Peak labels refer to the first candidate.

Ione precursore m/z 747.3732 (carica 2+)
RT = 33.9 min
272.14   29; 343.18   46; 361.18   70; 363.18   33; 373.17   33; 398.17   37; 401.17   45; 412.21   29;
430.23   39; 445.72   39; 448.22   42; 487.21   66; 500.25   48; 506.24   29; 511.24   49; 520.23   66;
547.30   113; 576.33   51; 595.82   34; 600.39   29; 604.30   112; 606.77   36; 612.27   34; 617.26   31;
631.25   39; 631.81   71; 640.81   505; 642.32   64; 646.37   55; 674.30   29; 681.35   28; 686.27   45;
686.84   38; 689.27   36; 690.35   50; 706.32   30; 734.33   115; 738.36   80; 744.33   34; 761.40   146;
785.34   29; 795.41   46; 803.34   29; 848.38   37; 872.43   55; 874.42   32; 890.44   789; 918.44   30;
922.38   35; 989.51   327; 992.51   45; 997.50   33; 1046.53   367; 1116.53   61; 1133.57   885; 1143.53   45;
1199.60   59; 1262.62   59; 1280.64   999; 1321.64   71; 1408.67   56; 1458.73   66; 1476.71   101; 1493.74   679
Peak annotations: 361.18 [b3] | 373.17 [internal-SGVE] | 445.72 [y8^2+] | 448.22 [b4] | 547.30 [y5] | 604.30 [b6] | 631.81 [y12-H2O^2+] | 640.81 [y12^2+] | 646.37 [y6] | 681.35 [y13-H2O^2+] | 690.35 [y13^2+] | 738.36 [precursor-H2O^2+] | 761.40 [y7] | 848.38 [b8] | 872.43 [y8-H2O] | 890.44 [y8] | 989.51 [y9] | 1046.53 [y10] | 1116.53 [y11-NH3] | 1133.57 [y11] | 1262.62 [y12-H2O] | 1280.64 [y12] | 1493.74 [precursor]
Best match: NVFSGVEDVSEALK, 99%
PTMs: none; Calculated mass: 1492.7409 Da; Intensity explained: 75%; Backbone bonds with an ion: 9 of 13; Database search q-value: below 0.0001; Organism: Periconia digitata; Measured neutral mass: 1492.732 Da; Stretches of unproven order: S10-K14

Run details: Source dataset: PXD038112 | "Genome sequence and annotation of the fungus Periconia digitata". The sample was taken from Periconia digitata. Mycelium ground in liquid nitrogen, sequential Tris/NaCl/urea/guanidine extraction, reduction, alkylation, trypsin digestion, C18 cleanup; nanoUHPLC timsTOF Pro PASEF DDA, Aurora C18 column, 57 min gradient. The sample: strain: Y3 (CNCM I-4278); material: mycelium. Proteolysis was carried out with trypsin. The instrument was timsTOF Pro.